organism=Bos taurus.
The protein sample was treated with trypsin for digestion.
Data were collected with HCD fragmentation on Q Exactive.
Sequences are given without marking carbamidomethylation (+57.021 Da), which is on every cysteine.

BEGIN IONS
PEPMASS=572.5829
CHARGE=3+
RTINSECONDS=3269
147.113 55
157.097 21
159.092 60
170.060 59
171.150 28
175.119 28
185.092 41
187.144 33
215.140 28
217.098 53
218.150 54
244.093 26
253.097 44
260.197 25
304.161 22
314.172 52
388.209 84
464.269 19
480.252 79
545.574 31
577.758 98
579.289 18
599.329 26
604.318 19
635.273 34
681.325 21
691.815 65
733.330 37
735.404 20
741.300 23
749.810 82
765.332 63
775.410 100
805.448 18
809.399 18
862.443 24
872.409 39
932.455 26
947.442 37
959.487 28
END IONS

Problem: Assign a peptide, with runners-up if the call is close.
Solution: {"WM(ox)IDSRDDFTEER": "almost certain, 99%"}

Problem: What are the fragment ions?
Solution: y1 = 175.119, y2 = 304.161, y5 = 681.325, y9²⁺ = 577.758, y10²⁺ = 635.273, y11²⁺ = 691.815, y12²⁺ = 765.332, y12-CH4SO²⁺ = 733.330, immonium W = 159.092

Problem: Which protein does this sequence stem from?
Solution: Succinate dehydrogenase [ubiquinone] iron-sulfur subunit, mitochondrial (SDHB, Q3T189), residues 218 to 230 (other genes whose proteins hold it: 1).

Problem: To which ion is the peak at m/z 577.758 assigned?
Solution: mz=577.758; ion=y9²⁺; description=the last 9 residues (SRDDFTEER), charge 2+